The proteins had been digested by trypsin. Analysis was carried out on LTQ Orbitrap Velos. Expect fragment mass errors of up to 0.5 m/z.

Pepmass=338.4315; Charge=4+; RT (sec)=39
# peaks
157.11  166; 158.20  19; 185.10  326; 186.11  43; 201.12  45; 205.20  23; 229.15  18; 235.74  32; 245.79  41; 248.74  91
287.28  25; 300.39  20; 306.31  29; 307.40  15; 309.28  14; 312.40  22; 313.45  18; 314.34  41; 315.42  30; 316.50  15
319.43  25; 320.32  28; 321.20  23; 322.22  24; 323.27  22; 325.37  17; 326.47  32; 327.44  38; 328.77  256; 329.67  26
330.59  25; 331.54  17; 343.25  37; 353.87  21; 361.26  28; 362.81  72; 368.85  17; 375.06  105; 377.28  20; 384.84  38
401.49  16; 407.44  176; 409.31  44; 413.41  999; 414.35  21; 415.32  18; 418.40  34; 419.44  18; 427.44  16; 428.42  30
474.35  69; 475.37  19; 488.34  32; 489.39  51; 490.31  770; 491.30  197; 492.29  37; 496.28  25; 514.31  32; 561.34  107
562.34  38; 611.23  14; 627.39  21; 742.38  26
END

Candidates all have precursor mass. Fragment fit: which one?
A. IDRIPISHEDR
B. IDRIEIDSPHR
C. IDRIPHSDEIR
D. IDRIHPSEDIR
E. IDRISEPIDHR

Chosen: B (IDRIEIDSPHR). Matched b and y ions stand at 10 for A, 18 for B, 8 for C, 9 for D and 9 for E.

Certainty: firm
Peak assignments: 409.31 -> y3, 496.28 -> y4, 248.74 -> y4²⁺, 375.06 -> y9³⁺, 413.41 -> y10³⁺, 627.39 -> b5, 314.34 -> b5²⁺, 428.42 -> b7²⁺, 407.44 -> y10-H2O³⁺, 201.12 -> a2